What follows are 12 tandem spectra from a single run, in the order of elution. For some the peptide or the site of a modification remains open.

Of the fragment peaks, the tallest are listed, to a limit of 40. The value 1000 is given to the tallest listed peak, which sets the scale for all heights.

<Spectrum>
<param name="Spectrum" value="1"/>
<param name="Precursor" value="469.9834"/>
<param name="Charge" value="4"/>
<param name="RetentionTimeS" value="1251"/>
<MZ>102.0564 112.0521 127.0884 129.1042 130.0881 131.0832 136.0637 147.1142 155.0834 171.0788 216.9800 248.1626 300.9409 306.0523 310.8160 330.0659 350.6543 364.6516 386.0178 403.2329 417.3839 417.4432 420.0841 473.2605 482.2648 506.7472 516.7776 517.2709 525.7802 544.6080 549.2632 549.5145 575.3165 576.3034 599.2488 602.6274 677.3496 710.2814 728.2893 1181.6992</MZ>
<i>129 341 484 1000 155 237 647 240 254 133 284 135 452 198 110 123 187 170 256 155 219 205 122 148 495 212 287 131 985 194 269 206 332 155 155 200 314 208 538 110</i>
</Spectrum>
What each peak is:
y1-H2O: 129.10
y10^2: 525.78
b7: 728.29
y9^2: 482.26
y11^2: 575.32
y6: 677.35
y10-H2O^2: 516.78
y1: 147.11
a2: 131.08
b7-H2O: 710.28
y17^3: 602.63
y15^3: 544.61
b7^2: 364.65
y5: 576.30
b6: 599.25
y1-NH3: 130.09
y7^2: 403.23
y9-H2O^2: 473.26
y2: 248.16
y10-NH3^2: 517.27
imm E: 102.06
Proposed sequence: ASSHDTEVSGTKTEQATK
Assignment confidence: near certain
Precursor neutral mass: 1875.904 Da

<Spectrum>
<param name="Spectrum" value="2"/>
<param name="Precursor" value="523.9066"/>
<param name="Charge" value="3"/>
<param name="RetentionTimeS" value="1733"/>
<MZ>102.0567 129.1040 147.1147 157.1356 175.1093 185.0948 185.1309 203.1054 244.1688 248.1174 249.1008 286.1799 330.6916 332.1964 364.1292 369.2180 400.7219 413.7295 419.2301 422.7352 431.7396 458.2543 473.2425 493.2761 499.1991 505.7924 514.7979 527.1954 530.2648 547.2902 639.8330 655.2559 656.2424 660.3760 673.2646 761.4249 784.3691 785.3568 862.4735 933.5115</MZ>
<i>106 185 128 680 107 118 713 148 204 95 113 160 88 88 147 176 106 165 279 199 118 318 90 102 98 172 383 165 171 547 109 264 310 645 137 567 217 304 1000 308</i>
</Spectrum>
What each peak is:
b5-NH3: 656.24
parent^2: 785.36
b5-H2O: 655.26
y7: 784.37
y2: 244.17
y1-H2O: 129.10
b4-NH3: 527.20
b3-NH3: 364.13
b5: 673.26
y1: 147.11
b2-NH3: 249.10
imm E: 102.06
b2-H2O: 248.12
y4: 473.24
Proposed sequence: QHDYEINT(-18.01)NDNPK
Assignment confidence: long shot
Precursor neutral mass: 1568.698 Da

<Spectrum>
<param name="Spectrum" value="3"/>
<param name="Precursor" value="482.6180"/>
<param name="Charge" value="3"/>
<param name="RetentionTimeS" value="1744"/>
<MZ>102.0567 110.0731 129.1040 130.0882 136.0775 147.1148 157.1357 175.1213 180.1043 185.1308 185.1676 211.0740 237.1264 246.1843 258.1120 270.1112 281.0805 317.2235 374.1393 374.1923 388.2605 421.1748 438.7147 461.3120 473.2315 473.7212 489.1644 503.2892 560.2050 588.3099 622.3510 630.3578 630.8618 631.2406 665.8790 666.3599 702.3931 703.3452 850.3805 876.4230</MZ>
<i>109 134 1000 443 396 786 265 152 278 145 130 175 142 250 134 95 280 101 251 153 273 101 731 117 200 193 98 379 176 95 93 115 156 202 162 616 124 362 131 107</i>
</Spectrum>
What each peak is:
y1-H2O: 129.10
y1: 147.11
y1-NH3: 130.09
a2: 157.14
y12^2: 665.88
y11^2 13C: 630.86
b2: 185.13
y4: 461.31
y11^2: 630.36
Proposed sequence: LANNKLDDVSVKK with an M+2 precursor
Assignment confidence: likely
Precursor neutral mass: 1444.832 Da (M+2 peak)

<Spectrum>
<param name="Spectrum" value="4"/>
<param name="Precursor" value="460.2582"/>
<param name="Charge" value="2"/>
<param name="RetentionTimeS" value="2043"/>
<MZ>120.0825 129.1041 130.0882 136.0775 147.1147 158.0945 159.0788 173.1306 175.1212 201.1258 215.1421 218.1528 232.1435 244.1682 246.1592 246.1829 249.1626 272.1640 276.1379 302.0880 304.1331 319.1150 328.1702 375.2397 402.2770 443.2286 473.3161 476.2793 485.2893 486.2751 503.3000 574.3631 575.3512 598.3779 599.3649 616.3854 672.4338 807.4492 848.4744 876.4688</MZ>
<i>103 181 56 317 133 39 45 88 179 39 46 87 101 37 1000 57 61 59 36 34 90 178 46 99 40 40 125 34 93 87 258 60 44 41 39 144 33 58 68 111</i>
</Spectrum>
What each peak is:
imm Y: 136.08
y4: 503.30
y1: 175.12
y5: 616.39
y3: 375.24
y4-H2O: 485.29
b3: 304.13
y4-NH3: 486.28
y7: 848.47
y5-H2O: 598.38
y1-NH3: 158.09
y5-NH3: 599.36
a3: 276.14
Proposed sequence: AS(-18.01)YIQTVR
Assignment confidence: likely
Precursor neutral mass: 918.502 Da

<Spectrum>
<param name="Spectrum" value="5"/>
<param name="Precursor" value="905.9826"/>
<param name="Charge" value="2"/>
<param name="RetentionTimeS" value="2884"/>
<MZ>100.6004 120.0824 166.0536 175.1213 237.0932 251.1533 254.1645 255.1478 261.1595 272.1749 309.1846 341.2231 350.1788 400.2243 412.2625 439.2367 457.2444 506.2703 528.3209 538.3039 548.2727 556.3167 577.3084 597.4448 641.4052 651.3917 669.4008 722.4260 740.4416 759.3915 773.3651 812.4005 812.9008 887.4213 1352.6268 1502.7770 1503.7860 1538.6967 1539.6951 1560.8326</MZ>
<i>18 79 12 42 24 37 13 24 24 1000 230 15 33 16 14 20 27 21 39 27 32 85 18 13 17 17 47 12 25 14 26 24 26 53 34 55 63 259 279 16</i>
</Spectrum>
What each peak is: none
Proposed sequence: unidentified
Precursor neutral mass: 1809.951 Da

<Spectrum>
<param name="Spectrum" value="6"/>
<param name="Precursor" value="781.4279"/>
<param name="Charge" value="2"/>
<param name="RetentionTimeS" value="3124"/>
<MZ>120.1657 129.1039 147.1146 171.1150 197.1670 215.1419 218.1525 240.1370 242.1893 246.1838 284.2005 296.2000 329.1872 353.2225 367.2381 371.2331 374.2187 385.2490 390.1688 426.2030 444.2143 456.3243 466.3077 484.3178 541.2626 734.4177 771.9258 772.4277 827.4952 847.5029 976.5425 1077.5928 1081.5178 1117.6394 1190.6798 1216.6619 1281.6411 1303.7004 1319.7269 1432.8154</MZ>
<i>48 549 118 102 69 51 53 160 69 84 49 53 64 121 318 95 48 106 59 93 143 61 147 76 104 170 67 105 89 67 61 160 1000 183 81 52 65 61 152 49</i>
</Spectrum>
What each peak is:
y1-H2O: 129.10
y11: 1117.64
b2-H2O: 240.14
b4: 444.21
y1: 147.11
parent-H2O^2 13C: 772.43
b5: 541.26
y4-NH3: 371.23
b4-H2O: 426.20
parent-H2O^2: 771.93
b3: 329.19
y13: 1303.70
y2: 218.15
Proposed sequence: EKADPASVVFEAVAK with an M+1 precursor
Assignment confidence: very likely
Precursor neutral mass: 1560.841 Da (M+1 peak)

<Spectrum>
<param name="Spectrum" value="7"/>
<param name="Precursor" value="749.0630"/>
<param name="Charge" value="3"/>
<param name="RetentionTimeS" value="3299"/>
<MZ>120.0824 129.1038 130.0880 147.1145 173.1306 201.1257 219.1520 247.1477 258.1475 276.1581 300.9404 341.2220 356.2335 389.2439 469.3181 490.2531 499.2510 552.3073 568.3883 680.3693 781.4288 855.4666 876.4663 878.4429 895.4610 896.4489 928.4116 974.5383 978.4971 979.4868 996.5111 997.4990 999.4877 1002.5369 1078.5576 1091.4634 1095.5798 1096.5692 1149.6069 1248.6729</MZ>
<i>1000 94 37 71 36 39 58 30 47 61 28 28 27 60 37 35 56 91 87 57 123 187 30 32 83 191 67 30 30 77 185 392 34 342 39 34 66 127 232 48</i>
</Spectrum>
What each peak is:
imm F: 120.08
y8: 997.50
b9: 1002.54
b10: 1149.61
y7: 896.45
b8: 855.47
y9: 1096.57
y1-H2O: 129.10
y4: 552.31
b5: 568.39
y8-H2O: 979.49
y1: 147.11
y2: 276.16
y3: 389.24
FV-CO internal: 219.15
y5: 680.37
y8^2: 499.25
b11: 1248.67
y2-H2O: 258.15
y9-H2O: 1078.56
VT internal: 201.13
y1-NH3: 130.09
b4: 469.32
VT-CO internal: 173.13
y7-H2O: 878.44
a9: 974.54
FV internal: 247.15
VQL internal: 341.22
b3: 356.23
Proposed sequence: KVQLVGDDFFVTN(+0.98)TQYLEK
Assignment confidence: toss-up
Alternatives: KVQLVGDDFFVTNTQYLEK with an M+1 precursor (toss-up)
The extra dalton could be deamidation or an isotope peak.
Precursor neutral mass: 2244.167 Da

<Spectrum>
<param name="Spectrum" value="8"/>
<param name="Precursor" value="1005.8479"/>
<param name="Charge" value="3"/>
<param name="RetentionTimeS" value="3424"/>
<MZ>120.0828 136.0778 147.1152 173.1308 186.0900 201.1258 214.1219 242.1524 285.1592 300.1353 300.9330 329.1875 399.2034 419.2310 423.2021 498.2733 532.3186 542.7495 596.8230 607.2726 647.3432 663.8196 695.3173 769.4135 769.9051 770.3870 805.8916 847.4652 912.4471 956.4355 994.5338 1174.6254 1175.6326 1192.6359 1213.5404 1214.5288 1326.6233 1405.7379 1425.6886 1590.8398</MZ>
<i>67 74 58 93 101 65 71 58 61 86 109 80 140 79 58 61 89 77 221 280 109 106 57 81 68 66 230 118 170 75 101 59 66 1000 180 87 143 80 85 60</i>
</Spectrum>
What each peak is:
y11: 1192.64
b11^2: 607.27
b15^2: 805.89
y11^2: 596.82
b11: 1213.54
b17^2: 912.45
b12: 1326.62
VNAN internal: 399.20
y8: 847.47
y6: 647.34
b12^2: 663.82
y9: 994.53
NA internal: 186.09
SI-CO internal: 173.13
y5: 532.32
NAN internal: 300.14
b13: 1425.69
y13: 1405.74
LNT internal: 329.19
y4: 419.23
b10^2: 542.75
b9: 956.44
VN internal: 214.12
imm F: 120.08
y11-H2O 13C: 1175.63
SI internal: 201.13
VNA internal: 285.16
y15: 1590.84
y11-H2O: 1174.63
b4: 423.20
y1: 147.12
b7: 695.32
Proposed sequence: N(+0.98)GIHNASFNQEIVNANVPTFSIDLNTGK
Assignment confidence: very likely
Alternatives: NGIHN(+0.98)ASFNQEIVNANVPTFSIDLNTGK (long shot)
Same sequence; the site is what is uncertain.
Precursor neutral mass: 3014.522 Da

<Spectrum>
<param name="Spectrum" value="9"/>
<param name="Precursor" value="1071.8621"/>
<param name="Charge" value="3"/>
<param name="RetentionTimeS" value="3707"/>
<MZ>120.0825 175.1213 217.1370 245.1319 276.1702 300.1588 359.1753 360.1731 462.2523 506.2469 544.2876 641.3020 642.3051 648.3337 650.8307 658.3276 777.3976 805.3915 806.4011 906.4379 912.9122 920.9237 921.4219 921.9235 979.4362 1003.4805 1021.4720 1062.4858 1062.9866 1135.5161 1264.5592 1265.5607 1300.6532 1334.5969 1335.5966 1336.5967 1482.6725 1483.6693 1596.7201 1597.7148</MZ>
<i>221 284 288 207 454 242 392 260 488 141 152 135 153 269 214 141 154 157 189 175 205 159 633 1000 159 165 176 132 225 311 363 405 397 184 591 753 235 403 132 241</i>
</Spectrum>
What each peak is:
y11: 1300.65
a2: 217.14
y1: 175.12
DAL internal: 300.16
imm F: 120.08
y11^2: 650.83
b2: 245.13
y8: 1003.48
b6-NH3 13C: 642.31
b5: 544.29
b6: 658.33
b6-NH3: 641.30
Proposed sequence: LMDALNM(+15.99)KPYELFGSADPSIDELLEDNR with an M+1 precursor
Assignment confidence: toss-up
Precursor neutral mass: 3212.564 Da (M+1 peak)

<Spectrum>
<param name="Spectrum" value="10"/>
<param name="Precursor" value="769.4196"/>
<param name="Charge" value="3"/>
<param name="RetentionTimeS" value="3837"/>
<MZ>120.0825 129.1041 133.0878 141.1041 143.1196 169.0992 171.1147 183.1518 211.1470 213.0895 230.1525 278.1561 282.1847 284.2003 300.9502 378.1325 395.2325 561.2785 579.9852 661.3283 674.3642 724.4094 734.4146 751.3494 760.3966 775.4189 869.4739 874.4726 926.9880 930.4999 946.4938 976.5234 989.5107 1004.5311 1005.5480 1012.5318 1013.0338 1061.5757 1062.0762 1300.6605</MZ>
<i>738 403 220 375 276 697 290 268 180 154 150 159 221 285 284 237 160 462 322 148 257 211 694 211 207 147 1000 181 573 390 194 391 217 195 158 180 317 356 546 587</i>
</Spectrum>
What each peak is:
imm F: 120.08
b2: 169.10
y12: 1300.66
y5: 561.28
y1-H2O: 129.10
y17-NH3^2: 930.50
a2: 141.10
y18^2 13C: 1013.03
LLG internal: 284.20
y6: 674.36
b3: 282.18
y9: 989.51
y8: 874.47
y18^2: 1012.53
y2: 278.16
b19-H2O^2: 1005.55
Proposed sequence: APIFSFTKLPDVDSLLGPEMK with an M+1 precursor
Assignment confidence: very likely
Precursor neutral mass: 2305.237 Da (M+1 peak)

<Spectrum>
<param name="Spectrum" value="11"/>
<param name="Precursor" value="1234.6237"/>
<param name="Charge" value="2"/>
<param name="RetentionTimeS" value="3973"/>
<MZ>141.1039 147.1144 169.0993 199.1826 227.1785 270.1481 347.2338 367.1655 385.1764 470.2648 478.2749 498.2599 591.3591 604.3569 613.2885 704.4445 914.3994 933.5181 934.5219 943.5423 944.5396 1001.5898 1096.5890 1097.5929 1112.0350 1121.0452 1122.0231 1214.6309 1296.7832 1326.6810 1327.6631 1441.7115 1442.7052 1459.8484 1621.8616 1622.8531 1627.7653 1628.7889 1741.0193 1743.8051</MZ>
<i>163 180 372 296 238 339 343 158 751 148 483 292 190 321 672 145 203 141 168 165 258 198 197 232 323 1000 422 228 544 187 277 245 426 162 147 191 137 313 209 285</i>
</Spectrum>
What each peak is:
PATD internal: 385.18
PATDLD internal: 613.29
y4: 478.27
y12 13C: 1442.71
y3: 347.23
PAT internal: 270.15
y19-NH3^2: 1112.04
a2: 199.18
PATDL internal: 498.26
y12: 1441.71
b2: 227.18
y9 13C: 1097.59
y9: 1096.59
y5: 591.36
y11: 1326.68
y1: 147.11
y8 13C: 934.52
y6: 704.44
y8: 933.52
y13: 1627.77
Proposed sequence: ILPATDLDWDTEYNDLIMSIK with an M+2 precursor
Assignment confidence: very likely
Precursor neutral mass: 2467.233 Da (M+2 peak)

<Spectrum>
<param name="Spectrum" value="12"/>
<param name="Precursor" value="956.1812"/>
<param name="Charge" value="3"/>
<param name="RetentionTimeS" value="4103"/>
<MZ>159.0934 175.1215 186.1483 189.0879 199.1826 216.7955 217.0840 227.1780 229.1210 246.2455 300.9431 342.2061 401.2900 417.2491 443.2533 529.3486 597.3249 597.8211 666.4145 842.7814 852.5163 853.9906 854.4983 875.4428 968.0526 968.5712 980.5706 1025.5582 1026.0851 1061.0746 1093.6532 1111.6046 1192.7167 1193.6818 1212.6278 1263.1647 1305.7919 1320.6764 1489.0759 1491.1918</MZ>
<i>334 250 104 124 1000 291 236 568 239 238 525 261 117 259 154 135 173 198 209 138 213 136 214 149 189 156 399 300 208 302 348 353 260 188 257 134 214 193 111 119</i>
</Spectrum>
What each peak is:
a2: 199.18
b2: 227.18
y8: 980.57
y19^2: 1111.60
y9: 1093.65
imm W: 159.09
y18^2: 1061.07
y17^2: 1025.56
b3: 342.21
y10: 1192.72
y21^2: 1212.63
y1: 175.12
LD internal: 229.12
DT internal: 217.08
y14^2 13C: 854.50
y11: 1305.79
y7: 852.52
y5: 666.41
y23^2: 1320.68
y16^2: 968.05
b4: 443.25
y14^2: 853.99
y4: 529.35
y22^2: 1263.16
ST internal: 189.09
y3: 401.29
Proposed sequence: LLDTN(+0.98)STADDISQWLVIQSVHQLIR
Assignment confidence: very likely
Precursor neutral mass: 2865.522 Da

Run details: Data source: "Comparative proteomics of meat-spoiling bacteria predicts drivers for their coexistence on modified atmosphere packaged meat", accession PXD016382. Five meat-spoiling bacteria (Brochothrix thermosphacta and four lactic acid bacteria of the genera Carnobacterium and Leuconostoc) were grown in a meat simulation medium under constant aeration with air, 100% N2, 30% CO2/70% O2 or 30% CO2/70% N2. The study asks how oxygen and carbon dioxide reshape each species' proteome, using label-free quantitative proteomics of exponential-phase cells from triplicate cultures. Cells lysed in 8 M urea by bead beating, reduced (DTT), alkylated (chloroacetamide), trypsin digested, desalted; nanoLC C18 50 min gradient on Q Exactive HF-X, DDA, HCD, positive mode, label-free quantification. Sample details: material: bacterial cells; medium: meat simulation medium; time: exponential growth phase. Proteins were proteolysed with trypsin. Instrument: Q Exactive HF-X; fragmentation: HCD.